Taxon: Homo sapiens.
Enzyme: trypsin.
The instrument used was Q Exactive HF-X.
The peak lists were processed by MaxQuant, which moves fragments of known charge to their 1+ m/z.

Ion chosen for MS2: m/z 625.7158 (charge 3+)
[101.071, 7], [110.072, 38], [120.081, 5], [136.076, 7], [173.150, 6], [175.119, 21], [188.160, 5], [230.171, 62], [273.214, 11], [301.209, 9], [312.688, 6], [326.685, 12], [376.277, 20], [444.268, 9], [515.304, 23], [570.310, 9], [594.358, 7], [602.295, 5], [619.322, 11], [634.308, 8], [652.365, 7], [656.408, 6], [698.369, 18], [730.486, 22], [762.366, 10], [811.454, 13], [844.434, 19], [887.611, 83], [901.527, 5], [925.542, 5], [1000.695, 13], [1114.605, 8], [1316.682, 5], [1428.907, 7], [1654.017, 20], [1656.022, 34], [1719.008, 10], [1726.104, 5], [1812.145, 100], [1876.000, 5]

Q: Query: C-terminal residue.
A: Lysine [K].

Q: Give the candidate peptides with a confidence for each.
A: [+229.1629]-AM[+15.9949]GEQLLPGK[+229.1629]K[+229.1629]
Match confidence: 0.99
Not ruled out: none

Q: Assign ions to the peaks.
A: 887.611 is y4; 230.171 is whole tag; 376.277 is y1; 698.369 is b5-CH4SO; 1000.695 is y5; 811.454 is b6-CH4SO; 273.214 is a1; 762.366 is b5; 570.310 is b4-CH4SO; 301.209 is b1; 634.308 is b4; 101.071 is immonium Q

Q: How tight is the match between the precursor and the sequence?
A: Since the calculated m/z is 625.7162, the error works out to -0.6 ppm.